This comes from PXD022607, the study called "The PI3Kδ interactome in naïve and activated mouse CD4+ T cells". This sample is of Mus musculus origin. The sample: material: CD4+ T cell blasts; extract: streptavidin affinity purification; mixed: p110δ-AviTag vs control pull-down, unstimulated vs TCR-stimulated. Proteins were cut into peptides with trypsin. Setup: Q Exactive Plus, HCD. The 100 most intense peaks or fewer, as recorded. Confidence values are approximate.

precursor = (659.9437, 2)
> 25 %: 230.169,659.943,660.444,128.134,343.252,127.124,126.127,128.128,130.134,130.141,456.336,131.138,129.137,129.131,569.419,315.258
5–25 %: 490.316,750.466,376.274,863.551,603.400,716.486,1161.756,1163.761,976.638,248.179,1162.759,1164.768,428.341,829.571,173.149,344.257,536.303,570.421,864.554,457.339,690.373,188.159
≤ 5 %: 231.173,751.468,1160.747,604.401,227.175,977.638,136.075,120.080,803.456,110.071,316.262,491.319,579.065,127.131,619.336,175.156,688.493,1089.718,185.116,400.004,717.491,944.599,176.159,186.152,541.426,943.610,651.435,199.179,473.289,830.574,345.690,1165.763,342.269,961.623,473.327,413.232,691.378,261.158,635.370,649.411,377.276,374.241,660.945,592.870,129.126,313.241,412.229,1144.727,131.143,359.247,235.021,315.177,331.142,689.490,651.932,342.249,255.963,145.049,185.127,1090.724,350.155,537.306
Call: [TMT6plex]-LILFLNK[TMT6plex] 50% / [TMT6plex]-IILFLNK[TMT6plex] 50%
I/L variants: identical fragment masses.
Observed mass: 1317.873 Da
Fragment annotation, assuming the first: imm(F) = 120.080; reporter = 126.127; reporter = 127.124; reporter = 127.131; reporter = 128.128; reporter = 128.134; reporter = 129.126; reporter = 129.131; reporter = 129.137; reporter = 130.134; reporter = 130.141; reporter = 131.138; reporter = 131.143; int. IL-CO = 199.179; int. IL = 227.175; cleaved tag = 230.169; cleaved tag isotope = 231.173; int. LF = 261.158; a1 = 315.258; a1 isotope = 316.262; b1 = 343.252; b1 isotope = 344.257; y1-NH3 = 359.247; int. ILF = 374.241; y1 = 376.274; y1 isotope = 377.276; a2 = 428.341; b2 = 456.336; b2 isotope = 457.339; y2-NH3 = 473.289; y2 = 490.316; y2 isotope = 491.319; a3 = 541.426; b3 = 569.419; b3 isotope = 570.421; y3 = 603.400; y3 isotope = 604.401; parent-NH3 2+ = 651.435; parent-NH3 2+ isotope = 651.932; parent 2+ = 659.943; parent 2+ isotope = 660.444; parent 2+ 2nd isotope = 660.945; a4 = 688.493; a4 isotope = 689.490; b4 = 716.486; b4 isotope = 717.491; y4 = 750.466; y4 isotope = 751.468; b5 = 829.571; b5 isotope = 830.574; y5 = 863.551; y5 isotope = 864.554; b6 = 943.610; y6 = 976.638; y6 isotope = 977.638